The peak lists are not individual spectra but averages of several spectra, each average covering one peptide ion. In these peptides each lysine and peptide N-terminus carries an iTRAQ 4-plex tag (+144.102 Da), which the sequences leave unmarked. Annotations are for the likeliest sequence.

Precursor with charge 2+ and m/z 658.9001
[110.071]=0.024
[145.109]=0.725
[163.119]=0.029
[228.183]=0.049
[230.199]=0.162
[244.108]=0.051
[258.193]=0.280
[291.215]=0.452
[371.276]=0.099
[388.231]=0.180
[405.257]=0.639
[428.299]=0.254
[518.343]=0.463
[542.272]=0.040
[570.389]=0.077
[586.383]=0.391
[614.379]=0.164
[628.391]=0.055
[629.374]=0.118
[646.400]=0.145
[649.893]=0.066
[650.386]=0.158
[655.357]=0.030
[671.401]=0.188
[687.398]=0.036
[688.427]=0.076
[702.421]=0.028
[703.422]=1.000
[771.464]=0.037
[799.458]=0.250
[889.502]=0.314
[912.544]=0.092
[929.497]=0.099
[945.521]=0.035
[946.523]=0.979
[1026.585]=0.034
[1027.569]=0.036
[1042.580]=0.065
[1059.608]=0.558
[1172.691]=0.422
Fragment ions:
291.215 y1
405.257 y2
518.343 y3
646.400 y4
703.422 y5
889.502 y6
946.523 y7
1059.608 y8
258.193 b1
371.276 b2
428.299 b3
614.379 b4
671.401 b5
799.458 b6
912.544 b7
1026.585 b8
388.231 y2-NH3
628.391 y4-H2O
629.374 y4-NH3
929.497 y7-NH3
1042.580 y8-NH3
230.199 a1
586.383 a4
771.464 a6
649.893 precursor-H2O^2+
650.386 precursor-NH3^2+
244.108 int. GW
145.109 cleaved tag
Candidate peptides: {"LIGWGQINK": "high"}
Elemental formula: C56[13C]6H101N15[15N]2O14

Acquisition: The sample was taken from Plasmodium falciparum. Fragmentation was done with HCD.